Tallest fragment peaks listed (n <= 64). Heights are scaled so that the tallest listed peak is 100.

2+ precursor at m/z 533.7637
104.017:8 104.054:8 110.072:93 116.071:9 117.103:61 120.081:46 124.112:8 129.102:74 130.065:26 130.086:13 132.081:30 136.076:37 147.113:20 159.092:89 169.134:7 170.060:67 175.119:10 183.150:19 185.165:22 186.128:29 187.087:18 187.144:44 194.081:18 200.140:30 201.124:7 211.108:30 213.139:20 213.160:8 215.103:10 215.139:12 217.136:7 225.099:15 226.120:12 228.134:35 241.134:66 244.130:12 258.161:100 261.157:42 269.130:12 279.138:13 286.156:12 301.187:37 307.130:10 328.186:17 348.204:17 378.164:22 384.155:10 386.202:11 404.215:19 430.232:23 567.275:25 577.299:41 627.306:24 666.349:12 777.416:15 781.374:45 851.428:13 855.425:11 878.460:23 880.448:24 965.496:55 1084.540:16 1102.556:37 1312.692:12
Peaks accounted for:
- y1 +K, 147.113
- y2 +N, 261.157
- y3 +E(+14.02), 404.215
- y4 +Y, 567.275
- y5 +V, 666.349
- y6 +D, 781.374
- y7 +V, 880.448
- b2 +WV, 286.156
- y1-H2O, 129.102
- y1-NH3, 130.086
- y2-NH3, 244.130
- y3-H2O, 386.202
- a2, 258.161
- int DVY, 378.164
- immonium Y, 136.076
- immonium W, 159.092
Possible peptides: {"WVDVYE(+14.02)NK": "probable, 90%"}
Molecular formula: C50H71N11O15 | Calculated monoisotopic mass: 1065.5131 Da | Bonds covered: 7 of 7 | Organism: Bacillus subtilis | Observed mass: 1065.513 Da | Residues whose order the peaks leave open: none

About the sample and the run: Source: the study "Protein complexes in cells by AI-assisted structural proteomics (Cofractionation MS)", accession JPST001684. The sample was sourced from Bacillus subtilis subsp. subtilis str. 168. Sample details: strain: 168. Digestion of the proteins employed trypsin. For these measurements the instrument was Q Exactive.